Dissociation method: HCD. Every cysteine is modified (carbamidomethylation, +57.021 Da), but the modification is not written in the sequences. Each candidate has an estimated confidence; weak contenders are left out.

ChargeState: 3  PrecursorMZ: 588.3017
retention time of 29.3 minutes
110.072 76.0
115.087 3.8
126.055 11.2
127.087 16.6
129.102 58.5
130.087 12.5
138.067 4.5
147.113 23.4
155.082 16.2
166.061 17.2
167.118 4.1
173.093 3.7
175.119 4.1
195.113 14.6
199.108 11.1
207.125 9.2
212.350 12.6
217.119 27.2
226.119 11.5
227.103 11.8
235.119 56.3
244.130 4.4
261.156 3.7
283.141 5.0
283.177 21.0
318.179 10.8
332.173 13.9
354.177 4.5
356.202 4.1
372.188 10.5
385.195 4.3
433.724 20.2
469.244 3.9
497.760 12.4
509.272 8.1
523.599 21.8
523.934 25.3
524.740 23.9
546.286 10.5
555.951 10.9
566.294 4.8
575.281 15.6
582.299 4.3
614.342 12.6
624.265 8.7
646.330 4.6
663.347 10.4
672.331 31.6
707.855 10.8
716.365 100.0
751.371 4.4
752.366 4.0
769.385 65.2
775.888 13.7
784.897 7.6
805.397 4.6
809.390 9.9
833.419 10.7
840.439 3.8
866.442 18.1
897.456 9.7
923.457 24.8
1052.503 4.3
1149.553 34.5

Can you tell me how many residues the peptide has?
Length: 17 residues.

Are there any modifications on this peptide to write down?
Yes (deamidation on Q8).

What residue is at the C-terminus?
Lysine, K.

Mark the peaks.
{"y1": 147.11, "y2": 261.16, "y3": 318.18, "y5": 575.28, "y6": 672.33, "y7": 769.39, "y7++": 385.20, "y8": 866.44, "y8++": 433.72, "y9": 923.46, "y10": 1052.50, "y11": 1149.55, "y14++": 716.37, "y15++": 784.90, "y15+++": 523.60, "y16++": 833.42, "y16+++": 555.95, "b2": 195.11, "b3": 332.17, "b6": 614.34, "b7++": 356.20, "b8": 840.44, "b9": 897.46, "b10++": 497.76, "b11++": 546.29, "y1-H2O": 129.10, "y1-NH3": 130.09, "y2-NH3": 244.13, "y7-H2O": 751.37, "y7-NH3": 752.37, "y14-NH3++": 707.86, "y15-H2O++": 775.89, "a2": 167.12, "parent-H2O+++": 582.30, "internal-PG-CO": 127.09, "internal-PG": 155.08, "internal-PQ[Deamidated]-CO": 199.11, "internal-PH-CO": 207.13, "internal-PQ": 226.12, "internal-PQ[Deamidated]": 227.10, "internal-PH": 235.12, "internal-PGK": 283.18, "internal-PGKPQ[Deamidated]": 509.27, "internal-PGKPQ[Deamidated]G": 566.29, "Imm-H": 110.07, "y15+++ isotope": 523.93}

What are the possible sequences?
PPHPGKPQ[Deamidated]GPPPQEGNK - secure, 99%